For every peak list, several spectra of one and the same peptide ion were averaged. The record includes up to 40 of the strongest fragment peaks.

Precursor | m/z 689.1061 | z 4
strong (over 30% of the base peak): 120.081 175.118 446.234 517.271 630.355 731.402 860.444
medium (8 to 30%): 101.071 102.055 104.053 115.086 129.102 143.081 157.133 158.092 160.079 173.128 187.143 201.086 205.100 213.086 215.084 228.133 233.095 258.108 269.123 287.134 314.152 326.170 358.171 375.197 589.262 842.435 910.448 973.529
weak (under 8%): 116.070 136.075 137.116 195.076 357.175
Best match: MTVQELSKEGFSALASTIETLAAAER [probable]
Modified residues: none; Formula: C118H197N31O42S; Monoisotopic mass: 2752.3953 Da; Taxon: Escherichia coli; Residues the ladder does not order: M1-T2, V3-E5, L6-T17, A24-E25
What each peak is:
101.07: imm Q
102.06: imm E
104.05: imm M
115.09: int. AA-CO
120.08: imm F
143.08: int. AA
158.09: y1-NH3+
175.12: y1+
201.09: int. AE
205.10: a2+
215.08: b2-H2O+
228.13: int. VQ
233.10: b2+
258.11: int. QE
287.13: y2-NH3+
314.15: b3-H2O+
357.18: int. VQE
358.17: y3-NH3+
375.20: y3+
446.23: y4+
517.27: y5+
589.26: b5+
630.36: y6+
731.40: y7+
842.44: y8-H2O+
860.44: y8+
910.45: y18-NH3++
973.53: y9+

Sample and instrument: The sample analysed here came from Escherichia coli. Acquired with HCD fragmentation.